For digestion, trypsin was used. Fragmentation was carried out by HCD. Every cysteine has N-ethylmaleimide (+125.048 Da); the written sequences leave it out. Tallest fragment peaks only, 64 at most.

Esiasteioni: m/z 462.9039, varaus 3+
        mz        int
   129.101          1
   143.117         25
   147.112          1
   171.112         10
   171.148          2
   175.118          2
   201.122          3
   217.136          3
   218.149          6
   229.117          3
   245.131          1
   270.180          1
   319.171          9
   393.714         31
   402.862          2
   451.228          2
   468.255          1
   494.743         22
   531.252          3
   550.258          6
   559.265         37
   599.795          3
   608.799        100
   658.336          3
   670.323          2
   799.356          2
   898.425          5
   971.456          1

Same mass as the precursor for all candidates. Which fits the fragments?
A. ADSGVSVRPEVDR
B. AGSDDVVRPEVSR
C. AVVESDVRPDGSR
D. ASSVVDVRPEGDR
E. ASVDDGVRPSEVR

C, i.e. AVVESDVRPDGSR.

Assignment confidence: 0.99
Fragment assignments:
m/z 143.12: a(2)
m/z 171.11: b(2)
m/z 175.12: y(1)
m/z 201.12: internal VE-CO
m/z 229.12: internal VE
m/z 270.18: b(3)
m/z 319.17: y(3)
m/z 393.71: y(7)^2+
m/z 451.23: y(8)^2+
m/z 468.26: b(9)-H2O^2+
m/z 494.74: y(9)^2+
m/z 531.25: y(5)
m/z 550.26: y(10)-H2O^2+
m/z 559.27: y(10)^2+
m/z 599.80: y(11)-H2O^2+
m/z 608.80: y(11)^2+
m/z 658.34: y(12)^2+
m/z 670.32: y(6)-NH3
m/z 971.46: y(9)-NH3